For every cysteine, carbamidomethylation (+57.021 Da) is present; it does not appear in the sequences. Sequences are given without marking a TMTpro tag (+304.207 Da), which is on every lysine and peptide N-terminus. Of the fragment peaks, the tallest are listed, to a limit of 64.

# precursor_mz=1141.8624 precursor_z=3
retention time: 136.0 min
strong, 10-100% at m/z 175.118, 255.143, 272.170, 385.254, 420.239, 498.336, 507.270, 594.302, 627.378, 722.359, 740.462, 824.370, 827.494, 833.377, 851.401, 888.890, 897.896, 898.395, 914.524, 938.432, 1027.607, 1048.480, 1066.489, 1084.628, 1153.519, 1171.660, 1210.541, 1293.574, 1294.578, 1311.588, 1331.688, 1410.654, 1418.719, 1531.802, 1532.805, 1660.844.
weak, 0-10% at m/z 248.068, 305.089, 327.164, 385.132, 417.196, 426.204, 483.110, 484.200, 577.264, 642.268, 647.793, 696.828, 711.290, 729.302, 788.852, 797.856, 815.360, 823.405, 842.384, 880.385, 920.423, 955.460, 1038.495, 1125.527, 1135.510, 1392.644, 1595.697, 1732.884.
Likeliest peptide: DSSQESQSGTVS[Phospho]DAELSCSGISSLEILPR, 90%; else DSSQESQSGT[Phospho]VSDAELSCSGISSLEILPR, 10%
The fragments leave the site open.
Mods: phosphorylation on S12
Precursor error: -2.0 ppm
Residues whose order the peaks leave open: S12-A14
What each peak is (top candidate):
272.170  y2
914.524  y8
385.254  y3
1418.719  y13
851.401  b5
1066.489  b7
1331.688  y12
1171.660  y11
722.359  b4
1084.628  y10
1153.519  b8
938.432  b6
627.378  y5
175.118  y1
827.494  y7
1532.805  y14 isotope
498.336  y4
1531.802  y14
1311.588  b10
420.239  b1
594.302  b3
1210.541  b9
1048.480  b7-H2O
1027.607  y9
255.143  y2-NH3
1294.578  b10-H2O isotope
1293.574  b10-H2O
740.462  y6
1410.654  b11
1660.844  y15
507.270  b2
1135.510  b8-H2O
920.423  b6-H2O
1038.495  a7
823.405  a5
1392.644  b11-H2O
417.196  SSLE internal
483.110  S[Phospho]DAE internal
305.089  CSG internal
248.068  SC internal
1125.527  a8

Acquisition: Phosphoproteomics runs (pSer/pThr/pTyr) of TMT-labelled multiplexed samples, acquired in several TMT batches, each fractionated before LC-MS. TMT-labelled peptides enriched for phosphopeptides (pS/pT/pY), fractionated, analysed by LC-MS with a 180 min gradient. Experimental condition: fraction: 6. The enzyme used for digestion was trypsin. The fragments were produced by HCD.